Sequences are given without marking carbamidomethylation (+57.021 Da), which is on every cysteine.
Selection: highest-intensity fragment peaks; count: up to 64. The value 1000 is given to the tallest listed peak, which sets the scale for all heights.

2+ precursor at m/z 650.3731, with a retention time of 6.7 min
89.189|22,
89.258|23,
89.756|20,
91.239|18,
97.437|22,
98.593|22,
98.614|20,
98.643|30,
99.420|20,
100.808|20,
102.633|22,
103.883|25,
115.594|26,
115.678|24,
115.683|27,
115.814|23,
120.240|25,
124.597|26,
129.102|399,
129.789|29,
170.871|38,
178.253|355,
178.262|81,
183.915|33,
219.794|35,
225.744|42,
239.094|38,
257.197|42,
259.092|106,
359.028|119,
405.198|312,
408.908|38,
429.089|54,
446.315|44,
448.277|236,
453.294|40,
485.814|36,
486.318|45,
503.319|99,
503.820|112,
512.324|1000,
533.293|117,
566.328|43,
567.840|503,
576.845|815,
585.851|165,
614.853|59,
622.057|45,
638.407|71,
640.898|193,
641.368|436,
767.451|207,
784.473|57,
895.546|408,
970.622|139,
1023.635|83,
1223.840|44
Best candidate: APRKGKEKKEE
Confidence: confident
Mods: none; Elemental formula: C55H98N18O18; Explained intensity: 66%; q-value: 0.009; From protein: Small ribosomal subunit protein uS11 (RPS14, P62263); Protein positions: 2-12; Order not fixed by the main ion series: R3-K4, G5-K6
Fragment annotation: internal KK 257.20 | y2-H2O 259.09 | y3 405.20 | b8^2 448.28 | b4 453.29 | b9-H2O^2 503.32 | b9-H2O^2+i 503.82 | b9^2 512.32 | y4 533.29 | y9^2 566.33 | b10-H2O^2 567.84 | b10^2 576.85 | y10^2 614.85 | b6 638.41 | precursor-H2O^2 641.37 | b7 767.45 | b8 895.55 | b9 1023.64

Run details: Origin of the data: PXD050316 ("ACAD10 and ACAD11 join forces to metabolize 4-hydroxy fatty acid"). Species sampled: Homo sapiens. Sample conditions: material: cell lysate affinity pull-down; extract: anti-HA pull-down. The enzyme used for digestion was Glu-C. Setup: Orbitrap Fusion Lumos, HCD.